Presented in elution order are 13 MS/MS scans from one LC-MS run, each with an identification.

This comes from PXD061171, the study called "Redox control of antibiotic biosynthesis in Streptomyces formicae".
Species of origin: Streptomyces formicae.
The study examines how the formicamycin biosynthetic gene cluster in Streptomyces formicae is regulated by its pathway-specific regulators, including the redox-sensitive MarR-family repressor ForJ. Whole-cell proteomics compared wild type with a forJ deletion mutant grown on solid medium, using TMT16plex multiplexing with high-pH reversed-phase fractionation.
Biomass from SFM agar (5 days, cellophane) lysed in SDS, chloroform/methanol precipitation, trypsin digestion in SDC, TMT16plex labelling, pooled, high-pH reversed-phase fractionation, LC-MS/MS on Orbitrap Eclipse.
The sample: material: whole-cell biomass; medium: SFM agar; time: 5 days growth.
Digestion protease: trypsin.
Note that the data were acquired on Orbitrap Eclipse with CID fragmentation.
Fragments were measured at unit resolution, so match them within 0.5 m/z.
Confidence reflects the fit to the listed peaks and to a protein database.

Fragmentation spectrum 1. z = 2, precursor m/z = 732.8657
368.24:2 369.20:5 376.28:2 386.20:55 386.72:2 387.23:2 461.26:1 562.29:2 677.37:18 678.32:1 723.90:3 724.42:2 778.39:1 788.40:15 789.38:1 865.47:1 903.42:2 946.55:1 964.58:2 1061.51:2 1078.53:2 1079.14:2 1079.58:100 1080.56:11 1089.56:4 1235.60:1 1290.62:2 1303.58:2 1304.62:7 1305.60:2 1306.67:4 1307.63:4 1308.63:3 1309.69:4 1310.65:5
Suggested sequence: (+304.21)-AGEDTSVDPNR
Match probability: 99%
PTMs: a TMTpro tag on the N-terminus
Elemental formula: C53[13C]7H98N16[15N]2O24
Calculated mass: 1463.7177 Da
Identified fragments:
mz,ion
368.24,y3-H2O
369.20,y3-NH3
376.28,b1
386.20,y3
562.29,b3
677.37,b4
678.32,b4 M+1
723.90,parent-H2O++
778.39,b5
788.40,y7
789.38,y7 M+1
865.47,b6
946.55,b7-H2O
964.58,b7
1061.51,b8-H2O
1079.58,b8
1080.56,b8 M+1
1089.56,y10
1290.62,b10

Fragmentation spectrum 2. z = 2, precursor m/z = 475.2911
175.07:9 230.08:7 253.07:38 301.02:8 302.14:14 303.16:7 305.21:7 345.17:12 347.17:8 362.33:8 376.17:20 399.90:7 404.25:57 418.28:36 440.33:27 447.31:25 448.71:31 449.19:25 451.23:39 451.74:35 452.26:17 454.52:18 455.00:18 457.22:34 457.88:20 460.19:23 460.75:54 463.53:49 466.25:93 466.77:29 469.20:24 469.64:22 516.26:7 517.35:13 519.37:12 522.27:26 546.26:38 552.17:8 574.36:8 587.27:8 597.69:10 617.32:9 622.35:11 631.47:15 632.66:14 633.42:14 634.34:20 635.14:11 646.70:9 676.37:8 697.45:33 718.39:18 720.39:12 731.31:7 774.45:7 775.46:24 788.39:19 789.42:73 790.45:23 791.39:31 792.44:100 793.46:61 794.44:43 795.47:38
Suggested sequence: (+304.21)-VLGGSGR
Match probability: 98%
PTMs: a TMTpro tag on the N-terminus
Elemental formula: C34[13C]7H73N11[15N]2O12
Calculated mass: 948.5677 Da
Identified fragments:
mz,ion
175.07,y1
302.14,y3-NH3
376.17,y4 or a1
404.25,b1
466.25,parent-H2O++
517.35,b2
546.26,y6
574.36,b3
631.47,b4
718.39,b5
775.46,b6

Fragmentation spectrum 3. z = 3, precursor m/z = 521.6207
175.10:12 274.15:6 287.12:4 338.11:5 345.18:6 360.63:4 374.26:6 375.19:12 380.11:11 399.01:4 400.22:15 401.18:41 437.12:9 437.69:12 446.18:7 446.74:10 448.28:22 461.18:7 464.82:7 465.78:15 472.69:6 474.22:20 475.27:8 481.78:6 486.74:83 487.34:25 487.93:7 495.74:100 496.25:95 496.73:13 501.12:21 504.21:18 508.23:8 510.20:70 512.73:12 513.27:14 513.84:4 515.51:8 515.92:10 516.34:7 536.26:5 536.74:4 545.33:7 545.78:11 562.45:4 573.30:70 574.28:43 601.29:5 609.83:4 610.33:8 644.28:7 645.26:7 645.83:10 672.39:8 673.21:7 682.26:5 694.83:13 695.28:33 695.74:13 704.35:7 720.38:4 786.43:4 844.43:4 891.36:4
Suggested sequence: (+304.21)-GEAGTGNVVEAVR
Match probability: 90%
PTMs: a TMTpro tag on the N-terminus
Elemental formula: C59[13C]7H112N18[15N]2O23
Calculated mass: 1561.8385 Da
Identified fragments:
mz,ion
175.10,y1
274.15,y2
345.18,y3
446.18,b7++
472.69,y9++
474.22,y4
475.27,y4 M+1
486.74,b8-H2O++
495.74,b8++
501.12,y10++
515.92,parent-H2O+++
545.78,b9++
562.45,b3
573.30,y5
609.83,b10++
645.83,b11++
672.39,y6
695.28,b12++
720.38,b5
786.43,y7
891.36,b7

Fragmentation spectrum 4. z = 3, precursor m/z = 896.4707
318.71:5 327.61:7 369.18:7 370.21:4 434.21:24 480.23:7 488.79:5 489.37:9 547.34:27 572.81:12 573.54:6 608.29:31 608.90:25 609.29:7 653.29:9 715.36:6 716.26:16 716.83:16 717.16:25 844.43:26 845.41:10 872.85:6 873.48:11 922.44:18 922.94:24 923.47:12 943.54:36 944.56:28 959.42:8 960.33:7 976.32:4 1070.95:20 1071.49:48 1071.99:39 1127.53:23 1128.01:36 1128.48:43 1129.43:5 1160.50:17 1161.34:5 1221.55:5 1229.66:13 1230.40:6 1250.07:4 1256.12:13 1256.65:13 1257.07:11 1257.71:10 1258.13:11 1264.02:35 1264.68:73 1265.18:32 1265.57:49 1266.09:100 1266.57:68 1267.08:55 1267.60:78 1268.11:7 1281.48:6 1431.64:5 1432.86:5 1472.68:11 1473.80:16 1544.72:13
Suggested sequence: (+304.21)-ELPAEVPSESEAPAPPEQRPPR
Match probability: 99%
PTMs: a TMTpro tag on the N-terminus
Elemental formula: C111[13C]7H188N30[15N]2O39
Calculated mass: 2686.3887 Da
Identified fragments:
mz,ion
369.18,y3
434.21,b1
488.79,y8++
547.34,b2
572.81,y10++
608.29,y11++
653.29,y5
715.36,b4
716.83,y13++
844.43,b5
845.41,b5 M+1
872.85,y16++
922.94,y17++
943.54,b6
959.42,y8-NH3
1071.49,y20++
1128.01,y21++
1160.50,b19++
1256.65,b9
1431.64,y13
1472.68,b11

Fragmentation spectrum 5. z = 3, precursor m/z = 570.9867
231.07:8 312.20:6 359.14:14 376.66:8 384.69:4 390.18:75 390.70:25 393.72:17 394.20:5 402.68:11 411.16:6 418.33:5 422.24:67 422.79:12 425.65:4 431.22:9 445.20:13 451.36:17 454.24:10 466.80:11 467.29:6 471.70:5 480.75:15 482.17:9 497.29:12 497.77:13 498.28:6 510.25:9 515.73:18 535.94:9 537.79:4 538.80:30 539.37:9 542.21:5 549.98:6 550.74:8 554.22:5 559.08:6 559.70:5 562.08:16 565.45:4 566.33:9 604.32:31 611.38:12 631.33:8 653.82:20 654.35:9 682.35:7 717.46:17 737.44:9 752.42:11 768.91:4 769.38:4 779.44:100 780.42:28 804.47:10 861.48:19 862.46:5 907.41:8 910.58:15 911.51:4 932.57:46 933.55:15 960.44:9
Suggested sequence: (+304.21)-IGELSGAPAEAVHR
Match probability: 99%
PTMs: a TMTpro tag on the N-terminus
Elemental formula: C68[13C]7H124N20[15N]2O23
Calculated mass: 1709.9385 Da
Identified fragments:
mz,ion
312.20,y2
390.18,y7++
394.20,y3-NH3
411.16,y3
418.33,b1
425.65,y8++
454.24,y9++
466.80,b7++
482.17,y4
497.77,y10++
550.74,b9++
554.22,y11++
604.32,b3
611.38,y5
682.35,y6
717.46,b4
768.91,b13++
779.44,y7
780.42,y7 M+1
804.47,b5
861.48,b6
862.46,b6 M+1
907.41,y9
932.57,b7
933.55,b7 M+1

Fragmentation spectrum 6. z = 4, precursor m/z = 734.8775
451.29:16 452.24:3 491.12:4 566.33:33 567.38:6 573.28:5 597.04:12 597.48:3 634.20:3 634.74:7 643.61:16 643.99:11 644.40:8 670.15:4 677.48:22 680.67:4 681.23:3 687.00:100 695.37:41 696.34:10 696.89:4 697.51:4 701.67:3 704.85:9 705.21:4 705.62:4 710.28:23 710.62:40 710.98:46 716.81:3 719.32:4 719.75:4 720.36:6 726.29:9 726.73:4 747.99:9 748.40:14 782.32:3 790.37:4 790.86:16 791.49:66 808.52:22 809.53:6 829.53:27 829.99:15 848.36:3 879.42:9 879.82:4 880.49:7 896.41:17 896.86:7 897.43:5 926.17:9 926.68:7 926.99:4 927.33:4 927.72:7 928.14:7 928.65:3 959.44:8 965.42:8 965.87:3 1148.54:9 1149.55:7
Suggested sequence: (+304.21)-VSLDENADFRQPDHEALEDK(+304.21)
Match probability: 99%
PTMs: a TMTpro tag on the N-terminus and a TMTpro tag on K20
Elemental formula: C114[13C]14H200N30[15N]4O44
Calculated mass: 2935.4809 Da
Identified fragments:
mz,ion
451.29,y1
452.24,y1 M+1
566.33,y2
567.38,y2 M+1
573.28,y7++
597.04,y12+++
643.99,b14+++
687.00,b15+++
695.37,y3
696.34,y3 M+1
710.62,b16+++
719.32,b4
726.29,b10++
748.40,b17+++
790.86,b11++
791.49,b18+++ or y4-NH3
808.52,y4
809.53,y4 M+1
829.53,b19+++
848.36,b5
879.42,y5
896.41,b13++
1148.54,b8
1149.55,b8 M+1

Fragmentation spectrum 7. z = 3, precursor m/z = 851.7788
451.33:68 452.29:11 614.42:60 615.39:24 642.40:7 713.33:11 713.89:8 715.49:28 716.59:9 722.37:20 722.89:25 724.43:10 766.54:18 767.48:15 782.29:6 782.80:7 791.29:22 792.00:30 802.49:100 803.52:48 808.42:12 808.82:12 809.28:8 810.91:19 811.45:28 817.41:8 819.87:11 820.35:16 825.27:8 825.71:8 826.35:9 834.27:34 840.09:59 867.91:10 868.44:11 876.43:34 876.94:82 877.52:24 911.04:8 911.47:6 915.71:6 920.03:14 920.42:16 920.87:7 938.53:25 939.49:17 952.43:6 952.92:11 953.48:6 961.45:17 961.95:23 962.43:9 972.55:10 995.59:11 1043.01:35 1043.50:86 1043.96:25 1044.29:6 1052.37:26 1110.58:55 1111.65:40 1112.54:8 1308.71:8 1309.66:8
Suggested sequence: (+304.21)-TSGSSTLGDPTGDTGISTYK(+304.21)
Match probability: 99%
PTMs: a TMTpro tag on the N-terminus and a TMTpro tag on K20
Elemental formula: C96[13C]14H179N23[15N]4O41
Calculated mass: 2552.3103 Da
Identified fragments:
mz,ion
451.33,y1
452.29,y1 M+1
614.42,y2
615.39,y2 M+1
715.49,y3
716.59,y3 M+1
722.89,y11++
724.43,b5
791.29,b14++
802.49,y4
803.52,y4 M+1
808.42,y13++
810.91,b15-H2O++
819.87,b15++
876.43,b16++
911.04,b17-H2O++
920.03,b17++
938.53,b7
939.49,b7 M+1
961.45,b18-H2O++
972.55,y6
995.59,b8
1043.01,b19-H2O++
1052.37,b19++
1110.58,b9
1111.65,b9 M+1
1308.71,b11

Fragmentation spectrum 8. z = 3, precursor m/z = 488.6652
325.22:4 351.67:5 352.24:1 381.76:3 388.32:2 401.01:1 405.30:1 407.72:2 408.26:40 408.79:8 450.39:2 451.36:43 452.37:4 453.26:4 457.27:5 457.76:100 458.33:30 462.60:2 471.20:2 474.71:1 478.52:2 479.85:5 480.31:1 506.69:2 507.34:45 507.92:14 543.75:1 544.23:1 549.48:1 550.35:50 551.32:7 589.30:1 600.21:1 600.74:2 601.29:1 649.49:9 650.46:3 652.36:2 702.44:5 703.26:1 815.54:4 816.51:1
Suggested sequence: (+304.21)-AAAAILVVK(+304.21)
Match probability: 99%
PTMs: a TMTpro tag on the N-terminus and a TMTpro tag on K9
Elemental formula: C56[13C]14H124N12[15N]4O16
Calculated mass: 1462.9732 Da
Identified fragments:
mz,ion
325.22,y3++
351.67,b5++
381.76,y4++
408.26,b6++
451.36,y1
452.37,y1 M+1
457.76,b7++
507.34,b8++
550.35,y2
551.32,y2 M+1
649.49,y3
650.46,y3 M+1
702.44,b5
703.26,b5 M+1
815.54,b6
816.51,b6 M+1

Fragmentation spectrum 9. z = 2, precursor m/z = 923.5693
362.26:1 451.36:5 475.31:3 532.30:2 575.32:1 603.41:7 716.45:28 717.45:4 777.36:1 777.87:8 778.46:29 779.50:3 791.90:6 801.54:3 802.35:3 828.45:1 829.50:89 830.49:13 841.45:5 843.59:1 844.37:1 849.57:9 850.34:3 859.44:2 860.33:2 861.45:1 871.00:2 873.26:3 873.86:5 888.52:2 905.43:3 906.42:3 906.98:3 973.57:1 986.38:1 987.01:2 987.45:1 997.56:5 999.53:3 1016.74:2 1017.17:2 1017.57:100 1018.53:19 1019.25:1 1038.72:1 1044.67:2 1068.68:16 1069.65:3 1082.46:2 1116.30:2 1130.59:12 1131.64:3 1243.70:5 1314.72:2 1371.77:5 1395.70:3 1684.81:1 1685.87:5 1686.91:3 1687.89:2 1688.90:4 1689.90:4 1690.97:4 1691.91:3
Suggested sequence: (+304.21)-GLGALIPAAPTEK(+304.21)
Match probability: 99%
PTMs: a TMTpro tag on the N-terminus and a TMTpro tag on K13
Elemental formula: C72[13C]14H146N16[15N]4O23
Calculated mass: 1845.1221 Da
Identified fragments:
mz,ion
362.26,b1
451.36,y1
475.31,b2
532.30,b3
603.41,b4
716.45,b5
717.45,b5 M+1
778.46,y4
779.50,y4 M+1
801.54,a6
829.50,b6
830.49,b6 M+1
849.57,y5
997.56,b8
999.53,y7-H2O
1017.57,y7
1018.53,y7 M+1
1068.68,b9
1069.65,b9 M+1
1130.59,y8
1131.64,y8 M+1
1243.70,y9
1314.72,y10
1371.77,y11
1395.70,b12

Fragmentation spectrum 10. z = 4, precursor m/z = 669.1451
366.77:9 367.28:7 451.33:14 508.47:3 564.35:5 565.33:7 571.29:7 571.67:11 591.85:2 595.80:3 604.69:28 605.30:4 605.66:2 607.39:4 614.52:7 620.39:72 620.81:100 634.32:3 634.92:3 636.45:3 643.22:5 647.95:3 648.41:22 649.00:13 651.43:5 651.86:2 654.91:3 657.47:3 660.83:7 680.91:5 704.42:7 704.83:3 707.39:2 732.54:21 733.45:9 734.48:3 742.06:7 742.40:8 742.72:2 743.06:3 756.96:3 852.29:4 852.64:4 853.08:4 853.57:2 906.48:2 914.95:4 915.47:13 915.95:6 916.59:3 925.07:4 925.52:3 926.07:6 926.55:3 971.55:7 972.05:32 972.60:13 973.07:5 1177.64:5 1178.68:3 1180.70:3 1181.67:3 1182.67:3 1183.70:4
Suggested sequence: (+304.21)-AVAYHGTPQGALSITGLPALK(+304.21)
Match probability: 90%
PTMs: a TMTpro tag on the N-terminus and a TMTpro tag on K21
Elemental formula: C110[13C]14H203N27[15N]4O33
Calculated mass: 2672.5511 Da
Identified fragments:
mz,ion
366.77,y4++
451.33,y1
564.35,y2
732.54,y4
733.45,y4 M+1
915.47,b16++
971.55,b17++

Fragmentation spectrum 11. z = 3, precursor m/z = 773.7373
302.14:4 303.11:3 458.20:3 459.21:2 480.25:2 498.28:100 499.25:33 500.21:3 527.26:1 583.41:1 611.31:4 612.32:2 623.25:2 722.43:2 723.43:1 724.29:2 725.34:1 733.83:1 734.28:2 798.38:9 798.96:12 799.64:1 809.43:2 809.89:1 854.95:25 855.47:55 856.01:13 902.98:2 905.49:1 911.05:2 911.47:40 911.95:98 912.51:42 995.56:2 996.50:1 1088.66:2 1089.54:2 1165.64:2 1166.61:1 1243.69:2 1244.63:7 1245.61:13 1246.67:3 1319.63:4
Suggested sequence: (+304.21)-AGFAASWGIDDAELIPPER
Match probability: 90%
PTMs: a TMTpro tag on the N-terminus
Elemental formula: C99[13C]7H160N24[15N]2O32
Calculated mass: 2318.1868 Da
Identified fragments:
mz,ion
498.28,y4
499.25,y4 M+1
611.31,y5
612.32,y5 M+1
722.43,b5
723.43,b5 M+1
724.29,y6
725.34,y6 M+1
798.38,b13++
854.95,b14++
911.95,b15++
1165.64,b9
1166.61,b9 M+1

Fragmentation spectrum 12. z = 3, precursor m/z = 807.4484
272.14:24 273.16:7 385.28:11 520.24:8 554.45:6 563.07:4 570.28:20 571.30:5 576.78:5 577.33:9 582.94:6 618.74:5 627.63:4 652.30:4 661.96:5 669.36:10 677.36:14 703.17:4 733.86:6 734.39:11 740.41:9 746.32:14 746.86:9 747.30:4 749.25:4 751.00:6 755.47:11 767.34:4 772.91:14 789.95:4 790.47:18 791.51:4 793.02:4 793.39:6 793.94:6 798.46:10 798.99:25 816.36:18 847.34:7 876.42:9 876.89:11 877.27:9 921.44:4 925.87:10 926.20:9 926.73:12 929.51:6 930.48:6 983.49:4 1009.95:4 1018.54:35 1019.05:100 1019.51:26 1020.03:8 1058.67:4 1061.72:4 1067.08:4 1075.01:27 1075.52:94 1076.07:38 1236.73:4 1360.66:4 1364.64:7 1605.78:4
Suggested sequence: (+304.21)-SDAVLGPYGAQQLFVNALPR
Match probability: 90%
PTMs: a TMTpro tag on the N-terminus
Elemental formula: C104[13C]7H175N27[15N]2O31
Calculated mass: 2419.3184 Da
Identified fragments:
mz,ion
272.14,y2
385.28,y3
570.28,y5
571.30,y5 M+1
652.30,y6-NH3
669.36,y6
677.36,b4
746.32,b12++
790.47,b5
791.51,b5 M+1
793.94,b13-H2O++
798.46,y7-H2O
816.36,y7
847.34,b6
876.89,b14++
925.87,b15++
929.51,y8
1018.54,b17++
1075.52,b18++

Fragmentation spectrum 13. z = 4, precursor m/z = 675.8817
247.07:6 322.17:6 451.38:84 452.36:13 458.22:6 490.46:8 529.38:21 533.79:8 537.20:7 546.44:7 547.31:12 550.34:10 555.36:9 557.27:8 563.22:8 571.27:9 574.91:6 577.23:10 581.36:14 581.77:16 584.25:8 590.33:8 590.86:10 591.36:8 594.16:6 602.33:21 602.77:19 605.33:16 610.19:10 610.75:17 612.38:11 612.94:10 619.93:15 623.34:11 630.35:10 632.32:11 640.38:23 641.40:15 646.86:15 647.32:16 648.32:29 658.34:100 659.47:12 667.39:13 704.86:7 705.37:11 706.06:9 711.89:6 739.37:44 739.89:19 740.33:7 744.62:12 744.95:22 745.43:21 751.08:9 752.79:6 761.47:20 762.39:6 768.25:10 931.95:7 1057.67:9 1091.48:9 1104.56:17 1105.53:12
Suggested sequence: (+304.21)-ELFGEVSLLNAGGTVAGSGSVK(+304.21)
Match probability: 90%
PTMs: a TMTpro tag on the N-terminus and a TMTpro tag on K22
Elemental formula: C107[13C]14H200N26[15N]4O38
Calculated mass: 2699.4991 Da
Identified fragments:
mz,ion
451.38,y1
452.36,y1 M+1
529.38,b2-H2O
547.31,b2
550.34,y2
555.36,y9++
612.38,y11++
648.32,y12++
705.37,y13++
739.37,b11++
761.47,y14++
768.25,b12++
931.95,b16++